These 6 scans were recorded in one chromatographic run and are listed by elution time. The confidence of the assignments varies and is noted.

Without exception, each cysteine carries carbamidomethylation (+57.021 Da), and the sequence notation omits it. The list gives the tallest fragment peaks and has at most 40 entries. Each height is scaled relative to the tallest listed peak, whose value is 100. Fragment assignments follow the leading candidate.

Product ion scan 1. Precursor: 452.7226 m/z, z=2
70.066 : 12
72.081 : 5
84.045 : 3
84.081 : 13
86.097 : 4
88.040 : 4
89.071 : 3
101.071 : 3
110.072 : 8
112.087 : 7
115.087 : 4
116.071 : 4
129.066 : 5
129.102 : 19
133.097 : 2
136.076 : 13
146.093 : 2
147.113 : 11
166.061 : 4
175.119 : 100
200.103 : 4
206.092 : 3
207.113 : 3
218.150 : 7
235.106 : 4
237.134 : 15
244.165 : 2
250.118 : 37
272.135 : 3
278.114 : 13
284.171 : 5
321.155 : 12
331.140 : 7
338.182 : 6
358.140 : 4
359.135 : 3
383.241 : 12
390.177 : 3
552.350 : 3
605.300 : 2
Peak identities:
* 147.113 = y(1) +K
* 129.102 = y(1)-18
* 552.350 = y(5)-64
* 101.071 = a(1)
* 70.066 = Imm-P
* 84.045 = Imm-Q-17
* 84.081 = Imm-K-17
Ranked matches:
- QCPPM[+15.9949]KK	60%

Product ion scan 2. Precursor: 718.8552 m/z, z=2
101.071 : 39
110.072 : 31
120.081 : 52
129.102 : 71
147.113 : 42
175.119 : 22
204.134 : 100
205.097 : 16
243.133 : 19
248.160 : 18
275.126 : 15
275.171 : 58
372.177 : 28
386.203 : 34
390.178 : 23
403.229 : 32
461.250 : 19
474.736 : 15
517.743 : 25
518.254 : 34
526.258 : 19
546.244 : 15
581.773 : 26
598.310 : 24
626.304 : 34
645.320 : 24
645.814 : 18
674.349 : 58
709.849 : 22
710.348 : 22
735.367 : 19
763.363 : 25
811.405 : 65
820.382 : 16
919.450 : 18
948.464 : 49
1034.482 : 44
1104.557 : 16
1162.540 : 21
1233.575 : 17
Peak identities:
* 147.113 = y(1) +K
* 204.134 = y(2) +G
* 275.171 = y(3) +A
* 403.229 = y(4) +Q
* 518.254 = y(5) +D
* 674.349 = y(7) +GV
* 811.405 = y(8) +H
* 948.464 = y(9) +H
* 474.736 = y(9)^2+
* 1104.557 = y(11) +GV
* 645.320 = y(13)^2+ +GQ
* 205.097 = b(2) +FG
* 390.178 = b(4) +QG
* 626.304 = b(6) +VH
* 763.363 = b(7) +H
* 820.382 = b(8) +G
* 919.450 = b(9) +V
* 1034.482 = b(10) +D
* 517.743 = b(10)^2+
* 1162.540 = b(11) +Q
* 581.773 = b(11)^2+
* 1233.575 = b(12) +A
* 129.102 = y(1)-18
* 386.203 = y(4)-17
* 598.310 = a(6)
* 735.367 = a(7)
* 709.849 = prec-18^2+
* 710.348 = prec-17^2+
* 275.126 = internal HH
* 101.071 = Imm-Q
* 110.072 = Imm-H
* 120.081 = Imm-F
Ranked matches:
- FGQGVHHGVDQAGK	99%
Modifications: none; Matched intensity: 87%; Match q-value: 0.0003; Residues the ladder does not order: none

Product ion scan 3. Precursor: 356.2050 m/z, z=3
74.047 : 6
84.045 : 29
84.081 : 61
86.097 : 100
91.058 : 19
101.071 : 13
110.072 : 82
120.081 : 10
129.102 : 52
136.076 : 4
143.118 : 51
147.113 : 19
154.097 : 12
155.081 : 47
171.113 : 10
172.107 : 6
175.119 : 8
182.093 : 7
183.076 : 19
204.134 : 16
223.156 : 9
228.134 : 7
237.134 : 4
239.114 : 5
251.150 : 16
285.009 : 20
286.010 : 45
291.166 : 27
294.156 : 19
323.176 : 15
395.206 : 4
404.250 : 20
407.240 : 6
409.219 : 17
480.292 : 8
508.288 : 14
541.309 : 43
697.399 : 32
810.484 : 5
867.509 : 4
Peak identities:
* 147.113 = y(1) +K
* 204.134 = y(2) +G
* 291.166 = y(3) +S
* 404.250 = y(4) +L
* 541.309 = y(5) +H
* 697.399 = y(7) +GV
* 810.484 = y(8) +L
* 867.509 = y(9) +G
* 129.102 = y(1)-18
* 182.093 = b(2)-18
* 183.076 = b(2)-17
* 239.114 = b(3)-18
* 409.219 = b(5)-18
* 508.288 = b(6)-18
* 323.176 = b(7)-18^2+
* 101.071 = a(1)
* 172.107 = a(2)
* 143.118 = internal GL-28
* 171.113 = internal GL
* 223.156 = internal HL-28
* 228.134 = internal GLG
* 237.134 = internal VH
* 251.150 = internal HL
* 294.156 = internal GVH
* 395.206 = internal HLSG
* 407.240 = internal LGVH
* 84.045 = Imm-Q-17
* 84.081 = Imm-K-17
* 86.097 = Imm-L/I
* 110.072 = Imm-H
Ranked matches:
- QAGLGVHLSGK	99%
Modifications: none; Matched intensity: 80%; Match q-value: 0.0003; Residues the ladder does not order: Q1-A2, G5-V6

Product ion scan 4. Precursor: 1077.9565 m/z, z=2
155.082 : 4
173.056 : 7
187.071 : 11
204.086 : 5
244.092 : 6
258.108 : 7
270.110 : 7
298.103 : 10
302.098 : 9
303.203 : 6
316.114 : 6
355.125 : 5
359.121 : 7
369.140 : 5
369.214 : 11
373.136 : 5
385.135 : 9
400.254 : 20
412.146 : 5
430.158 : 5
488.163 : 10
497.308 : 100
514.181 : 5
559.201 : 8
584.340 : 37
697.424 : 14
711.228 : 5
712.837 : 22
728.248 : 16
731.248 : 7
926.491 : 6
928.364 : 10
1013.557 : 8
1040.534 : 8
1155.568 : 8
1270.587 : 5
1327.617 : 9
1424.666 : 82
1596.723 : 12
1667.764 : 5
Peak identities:
* 303.203 = y(3) +GVK
* 400.254 = y(4) +P
* 497.308 = y(5) +P
* 584.340 = y(6) +S
* 697.424 = y(7) +I
* 926.491 = y(9) +ND
* 1040.534 = y(10) +N
* 1155.568 = y(11) +D
* 1270.587 = y(12) +D
* 1327.617 = y(13) +G
* 1424.666 = y(14) +P
* 712.837 = y(14)^2+
* 1596.723 = y(16) +GD
* 1667.764 = y(17) +A
* 173.056 = b(2) +GD
* 302.098 = b(3) +E
* 359.121 = b(4) +G
* 488.163 = b(5) +E
* 559.201 = b(6) +A
* 731.248 = b(8) +GD
* 155.082 = internal PG
* 187.071 = internal EG
* 244.092 = internal AGD
* 258.108 = internal GEA
* 270.110 = internal GDP
* 298.103 = internal EGE-18
* 316.114 = internal EGE
* 373.136 = internal EAGD
* 385.135 = internal DPGD
Ranked matches:
- GDEGEAGDPGDDNNDISPPGVK	99%
Modifications: none; Matched intensity: 85%; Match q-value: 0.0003; Source protein: Collagen type VI alpha 1 chain (COL6A1, A0A8P0TU51); Residues the ladder does not order: G1-D2, G7-D8, N14-D15, G20-K22

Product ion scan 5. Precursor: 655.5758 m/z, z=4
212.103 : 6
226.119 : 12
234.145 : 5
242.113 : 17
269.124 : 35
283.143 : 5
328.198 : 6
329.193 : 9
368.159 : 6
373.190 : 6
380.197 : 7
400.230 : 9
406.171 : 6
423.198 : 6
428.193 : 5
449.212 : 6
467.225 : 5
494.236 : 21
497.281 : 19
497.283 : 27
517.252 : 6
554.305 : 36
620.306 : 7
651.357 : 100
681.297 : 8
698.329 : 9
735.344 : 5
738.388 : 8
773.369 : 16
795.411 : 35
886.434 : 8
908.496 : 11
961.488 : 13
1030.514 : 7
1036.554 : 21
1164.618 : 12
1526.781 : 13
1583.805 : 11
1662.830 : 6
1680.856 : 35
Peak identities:
* 329.193 = y(3) +GPR
* 400.230 = y(4) +A
* 497.283 = y(5) +P
* 554.305 = y(6) +G
* 651.357 = y(7) +P
* 738.388 = y(8) +S
* 795.411 = y(9) +G
* 908.496 = y(10) +I
* 1036.554 = y(12) +GA
* 1164.618 = y(13) +Q
* 1526.781 = y(17)
* 1583.805 = y(18) +G
* 1680.856 = y(19) +P
* 961.488 = y(22)^2+ +PGS
* 698.329 = b(8)
* 681.297 = b(8)-17
* 212.103 = internal NP
* 226.119 = internal PGA
* 242.113 = internal PGS
* 269.124 = internal PGN
* 423.198 = internal PGNPG
* 467.225 = internal PGAPGS
* 494.236 = internal PGNPGA
* 517.252 = internal PGPAGH
Ranked matches:
- GFPGNPGAPGSPGPAGHQGAIGSPGPAGPR	90%
Modifications: none; Matched intensity: 79%; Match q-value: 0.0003; Source protein: Collagen type III alpha 1 chain (COL3A1, A0A8C0MYN9); Residues the ladder does not order: G1-A8, P9-S11, P14-H17, G19-A20, G28-R30

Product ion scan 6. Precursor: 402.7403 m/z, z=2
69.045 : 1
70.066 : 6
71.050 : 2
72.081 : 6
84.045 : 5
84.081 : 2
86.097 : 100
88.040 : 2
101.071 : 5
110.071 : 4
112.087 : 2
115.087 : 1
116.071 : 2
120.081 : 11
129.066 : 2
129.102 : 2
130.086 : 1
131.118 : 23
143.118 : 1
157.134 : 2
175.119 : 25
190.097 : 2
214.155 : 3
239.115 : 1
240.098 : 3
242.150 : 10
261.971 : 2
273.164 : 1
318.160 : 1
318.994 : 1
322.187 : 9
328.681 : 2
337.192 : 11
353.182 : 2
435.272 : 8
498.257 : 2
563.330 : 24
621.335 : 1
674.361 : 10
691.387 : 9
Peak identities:
* 175.119 = y(1) +R
* 322.187 = y(2) +F
* 435.272 = y(3) +L
* 563.330 = y(5) +AG
* 242.150 = b(2) +QL
* 353.182 = b(4)-17
* 101.071 = a(1)
* 214.155 = a(2)
* 129.066 = internal AG
* 84.045 = Imm-Q-17
* 86.097 = Imm-L/I
* 112.087 = Imm-R-17
* 120.081 = Imm-F
Ranked matches:
- QLAGLFR	95%
Modifications: none; Matched intensity: 67%; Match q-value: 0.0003; Residues the ladder does not order: Q1-L2, A3-G4

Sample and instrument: Sample source (organism): Canis lupus familiaris. Conditions of this sample: strain: adipose-derived mesenchymal stem cells; material: secretome (conditioned culture medium); health: healthy donor; medium: serum-free DMEM low glucose, 48 h; extract: TCA/deoxycholate protein precipitation, trypsin digest. Proteins were subjected to digestion with trypsin. For these measurements the instrument was Q Exactive Plus.